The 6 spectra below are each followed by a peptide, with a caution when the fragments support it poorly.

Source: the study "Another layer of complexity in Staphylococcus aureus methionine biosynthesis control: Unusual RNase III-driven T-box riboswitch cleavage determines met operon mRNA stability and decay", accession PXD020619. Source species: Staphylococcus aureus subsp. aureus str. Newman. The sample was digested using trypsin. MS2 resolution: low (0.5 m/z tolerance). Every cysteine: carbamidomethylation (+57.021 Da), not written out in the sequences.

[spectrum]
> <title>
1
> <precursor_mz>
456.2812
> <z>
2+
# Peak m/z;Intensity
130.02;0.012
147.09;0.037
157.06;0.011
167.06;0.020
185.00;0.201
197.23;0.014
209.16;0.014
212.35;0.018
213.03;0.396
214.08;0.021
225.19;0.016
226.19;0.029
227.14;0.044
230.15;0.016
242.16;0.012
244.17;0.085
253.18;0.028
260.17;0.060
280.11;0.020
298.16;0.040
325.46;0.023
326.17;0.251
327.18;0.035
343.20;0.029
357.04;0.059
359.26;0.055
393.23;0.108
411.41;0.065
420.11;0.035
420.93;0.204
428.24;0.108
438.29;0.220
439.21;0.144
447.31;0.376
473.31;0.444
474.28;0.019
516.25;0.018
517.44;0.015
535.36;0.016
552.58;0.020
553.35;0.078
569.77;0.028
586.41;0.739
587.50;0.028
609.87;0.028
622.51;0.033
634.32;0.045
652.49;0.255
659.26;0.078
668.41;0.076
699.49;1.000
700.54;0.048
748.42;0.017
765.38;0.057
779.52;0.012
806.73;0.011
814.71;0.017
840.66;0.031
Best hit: ENIVLVPK
Confidence in the match: 20%
Competing matches: LLYYVIK (5%)
Fragment annotation, assuming the first:
m/z 147.09: y1
m/z 244.17: y2
m/z 343.20: y3
m/z 357.04: b3
m/z 765.38: b7
m/z 326.17: y3-NH3
m/z 428.24: a4
m/z 438.29: b4-H2O or y4-H2O
m/z 447.31: p-H2O^2

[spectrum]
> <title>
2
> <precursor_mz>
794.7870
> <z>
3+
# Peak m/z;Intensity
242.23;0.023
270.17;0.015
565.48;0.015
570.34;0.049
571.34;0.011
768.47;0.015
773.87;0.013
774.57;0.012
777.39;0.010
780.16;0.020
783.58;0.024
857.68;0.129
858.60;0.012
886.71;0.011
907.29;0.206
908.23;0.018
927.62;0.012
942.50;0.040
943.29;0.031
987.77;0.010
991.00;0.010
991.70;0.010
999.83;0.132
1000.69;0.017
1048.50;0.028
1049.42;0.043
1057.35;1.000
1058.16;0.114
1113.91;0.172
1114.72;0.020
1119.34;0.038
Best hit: unknown

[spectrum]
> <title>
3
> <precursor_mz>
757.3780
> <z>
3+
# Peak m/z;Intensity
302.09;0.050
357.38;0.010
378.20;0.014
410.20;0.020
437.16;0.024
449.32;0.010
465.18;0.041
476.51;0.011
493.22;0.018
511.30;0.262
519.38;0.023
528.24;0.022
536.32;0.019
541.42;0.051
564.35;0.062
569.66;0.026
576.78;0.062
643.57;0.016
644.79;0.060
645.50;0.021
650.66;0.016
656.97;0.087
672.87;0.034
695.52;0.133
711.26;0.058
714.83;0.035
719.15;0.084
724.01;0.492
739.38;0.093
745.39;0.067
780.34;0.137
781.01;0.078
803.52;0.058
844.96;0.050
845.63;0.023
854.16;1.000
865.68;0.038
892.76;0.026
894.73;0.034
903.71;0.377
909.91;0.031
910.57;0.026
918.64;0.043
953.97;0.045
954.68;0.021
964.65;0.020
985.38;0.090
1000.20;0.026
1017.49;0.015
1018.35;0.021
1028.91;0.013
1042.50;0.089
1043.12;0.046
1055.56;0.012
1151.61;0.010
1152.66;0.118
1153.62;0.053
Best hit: no reliable match

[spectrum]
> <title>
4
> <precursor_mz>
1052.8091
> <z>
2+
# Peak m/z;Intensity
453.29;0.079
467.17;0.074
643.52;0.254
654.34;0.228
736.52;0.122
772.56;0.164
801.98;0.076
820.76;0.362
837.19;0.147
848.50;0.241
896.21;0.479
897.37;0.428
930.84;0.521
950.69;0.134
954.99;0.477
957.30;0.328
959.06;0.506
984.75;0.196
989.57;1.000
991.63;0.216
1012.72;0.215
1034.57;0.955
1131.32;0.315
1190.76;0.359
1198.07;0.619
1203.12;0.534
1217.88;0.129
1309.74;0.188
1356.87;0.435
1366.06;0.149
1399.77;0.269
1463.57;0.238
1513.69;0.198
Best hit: no reliable match

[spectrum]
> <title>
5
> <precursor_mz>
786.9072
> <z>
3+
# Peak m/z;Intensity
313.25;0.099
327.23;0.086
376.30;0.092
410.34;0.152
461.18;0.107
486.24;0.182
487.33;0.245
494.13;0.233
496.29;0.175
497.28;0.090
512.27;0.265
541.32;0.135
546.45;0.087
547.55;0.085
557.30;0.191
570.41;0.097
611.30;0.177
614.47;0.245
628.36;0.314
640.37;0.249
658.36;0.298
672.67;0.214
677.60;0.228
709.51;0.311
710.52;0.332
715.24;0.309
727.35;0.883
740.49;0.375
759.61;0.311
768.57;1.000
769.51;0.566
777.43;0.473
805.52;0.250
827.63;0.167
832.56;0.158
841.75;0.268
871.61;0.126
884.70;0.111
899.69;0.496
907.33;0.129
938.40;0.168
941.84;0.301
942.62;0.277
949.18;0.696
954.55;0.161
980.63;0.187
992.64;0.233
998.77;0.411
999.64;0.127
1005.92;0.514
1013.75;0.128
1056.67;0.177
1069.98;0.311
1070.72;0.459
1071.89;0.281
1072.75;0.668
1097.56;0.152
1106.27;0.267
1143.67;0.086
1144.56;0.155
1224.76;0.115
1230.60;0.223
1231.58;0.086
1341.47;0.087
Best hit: unassigned

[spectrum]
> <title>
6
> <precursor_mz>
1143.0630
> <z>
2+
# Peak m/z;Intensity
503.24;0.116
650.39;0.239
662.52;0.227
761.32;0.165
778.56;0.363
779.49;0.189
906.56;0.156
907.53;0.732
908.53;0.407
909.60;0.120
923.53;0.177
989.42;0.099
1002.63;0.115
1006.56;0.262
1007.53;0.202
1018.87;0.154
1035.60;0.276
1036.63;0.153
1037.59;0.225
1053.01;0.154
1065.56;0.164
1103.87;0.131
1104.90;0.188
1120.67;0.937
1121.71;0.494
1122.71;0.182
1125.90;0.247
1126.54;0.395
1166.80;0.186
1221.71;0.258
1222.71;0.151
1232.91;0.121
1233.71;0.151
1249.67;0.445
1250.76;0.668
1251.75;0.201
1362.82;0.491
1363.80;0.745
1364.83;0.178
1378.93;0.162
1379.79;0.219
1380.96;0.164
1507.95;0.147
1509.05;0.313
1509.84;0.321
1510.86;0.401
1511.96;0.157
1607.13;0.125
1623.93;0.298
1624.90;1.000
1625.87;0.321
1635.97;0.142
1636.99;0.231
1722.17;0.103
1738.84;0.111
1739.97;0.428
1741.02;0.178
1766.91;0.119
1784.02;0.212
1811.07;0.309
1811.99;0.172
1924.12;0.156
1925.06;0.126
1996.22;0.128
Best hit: AKYIADNFLENVEQFNDVR
Confidence in the match: 99%
Error: -0.4 ppm; Backbone bonds with an ion: 11 of 18; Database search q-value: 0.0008; From protein: Purine nucleoside phosphorylase DeoD-type (deoD, A0A0H3K9T7); Stretches of unproven order: A1-A5, N16-R19
Fragment annotation:
m/z 503.24: y4
m/z 650.39: y5
m/z 778.56: y6
m/z 907.53: y7
m/z 1006.56: y8
m/z 1120.67: y9
m/z 1249.67: y10
m/z 1362.82: y11
m/z 1509.84: y12
m/z 1623.93: y13
m/z 1738.84: y14
m/z 662.52: b6
m/z 923.53: b8
m/z 1378.93: b12
m/z 1507.95: b13
m/z 1635.97: b14
m/z 906.56: b8-NH3
m/z 779.49: y6 iso1
m/z 908.53: y7 iso1
m/z 1007.53: y8 iso1
m/z 1121.71: y9 iso1